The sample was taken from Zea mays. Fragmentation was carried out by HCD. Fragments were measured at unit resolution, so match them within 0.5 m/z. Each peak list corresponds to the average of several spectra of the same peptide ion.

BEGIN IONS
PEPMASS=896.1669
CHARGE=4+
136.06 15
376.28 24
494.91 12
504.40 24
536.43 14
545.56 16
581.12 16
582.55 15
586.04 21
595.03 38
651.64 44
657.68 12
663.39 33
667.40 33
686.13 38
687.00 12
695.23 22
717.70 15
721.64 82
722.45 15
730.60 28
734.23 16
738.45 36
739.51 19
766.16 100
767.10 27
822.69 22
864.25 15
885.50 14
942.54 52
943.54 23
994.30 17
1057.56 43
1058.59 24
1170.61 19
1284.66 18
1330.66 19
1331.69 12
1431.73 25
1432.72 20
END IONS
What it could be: {"RATM[Oxidation]EHVM[Oxidation]TVLSAAITN[Deamidated]QYTC[Carbamidomethyl]LDGFAYQSGGR": "60%", "RATM[Oxidation]EHVM[Oxidation]TVLSAAITNQ[Deamidated]YTC[Carbamidomethyl]LDGFAYQSGGR": "35%"}
The fragments leave the site open.
Ions assigned (top candidate): imm(Y) at 136.06; y4 at 376.28; b8^2 at 494.91; y5 at 504.40; b9^2 at 545.56; b16^3 at 582.55; y11^2 or b10-H2O^2 at 586.04; b10^2 at 595.03; b11^2 at 651.64; b18^3 at 663.39; y6 at 667.40; b12^2 at 695.23; b13^2 at 730.60; y7 at 738.45; y7 iso1 at 739.51; b14^2 at 766.16; b15^2 at 822.69; b16-H2O^2 at 864.25; y8 at 885.50; y9 at 942.54; y9 iso1 at 943.54; y10 at 1057.56; y10 iso1 at 1058.59; y11 at 1170.61; b11-NH3 at 1284.66; y12 at 1330.66; y12 iso1 at 1331.69; y13 at 1431.73; y13 iso1 at 1432.72